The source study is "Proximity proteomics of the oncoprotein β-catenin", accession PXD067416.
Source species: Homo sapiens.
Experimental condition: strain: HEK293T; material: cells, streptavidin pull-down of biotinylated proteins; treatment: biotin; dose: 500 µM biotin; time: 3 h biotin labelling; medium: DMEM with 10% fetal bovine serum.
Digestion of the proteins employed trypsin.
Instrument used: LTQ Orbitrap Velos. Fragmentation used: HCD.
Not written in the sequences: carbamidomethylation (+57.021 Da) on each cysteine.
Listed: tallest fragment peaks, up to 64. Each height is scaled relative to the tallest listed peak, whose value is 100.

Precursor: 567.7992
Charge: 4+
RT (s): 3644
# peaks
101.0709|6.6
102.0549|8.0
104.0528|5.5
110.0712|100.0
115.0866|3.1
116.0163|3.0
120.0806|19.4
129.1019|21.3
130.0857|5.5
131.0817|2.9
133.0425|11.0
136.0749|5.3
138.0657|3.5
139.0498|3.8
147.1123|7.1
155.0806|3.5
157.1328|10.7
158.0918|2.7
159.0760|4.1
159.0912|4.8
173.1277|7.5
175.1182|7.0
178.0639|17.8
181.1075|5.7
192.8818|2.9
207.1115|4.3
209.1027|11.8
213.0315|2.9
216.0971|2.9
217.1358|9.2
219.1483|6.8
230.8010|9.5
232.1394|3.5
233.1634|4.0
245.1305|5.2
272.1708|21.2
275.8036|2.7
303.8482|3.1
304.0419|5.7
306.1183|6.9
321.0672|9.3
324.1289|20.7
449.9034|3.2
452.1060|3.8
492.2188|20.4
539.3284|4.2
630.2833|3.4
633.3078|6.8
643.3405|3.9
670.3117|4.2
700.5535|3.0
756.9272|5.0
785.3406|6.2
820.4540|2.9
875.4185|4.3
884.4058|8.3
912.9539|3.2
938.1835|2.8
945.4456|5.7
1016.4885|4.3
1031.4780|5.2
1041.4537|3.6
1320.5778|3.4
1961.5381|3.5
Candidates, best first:
1) HADPAHQLLLRAPSQGGTWGR (confidence 0.99)
Mods: none
Molecular formula: C99H154N34O28
Calculated mass: 2267.1672 Da
Share of listed intensity explained: 44%
Cleavages seen: 10 of 20
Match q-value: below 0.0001
Protein: Killer cell lectin-like receptor subfamily G member 2 (KLRG2, A4D1S0)
Location: 164-184
Taxon: Homo sapiens
Observed mass: 2267.168 Da
Residues whose order the peaks leave open: H1-A2, P4-A5, Q7-L9, L10-R11, P13-Q15, G16-W19
Peak identities: 110.07: imm(H), 324.13: b3, 492.22: b5, 209.10: b2, 175.12: y1, 306.12: b3-H2O, 633.31: y6, 101.07: imm(Q), 945.45: y9, 181.11: a2, 159.09: imm(W), 1016.49: y10, 159.08: int GT, 643.34: y12++, 232.14: y2, 820.45: y15++, 131.08: int GT-CO, 216.10: int SQ, 158.09: y1-NH3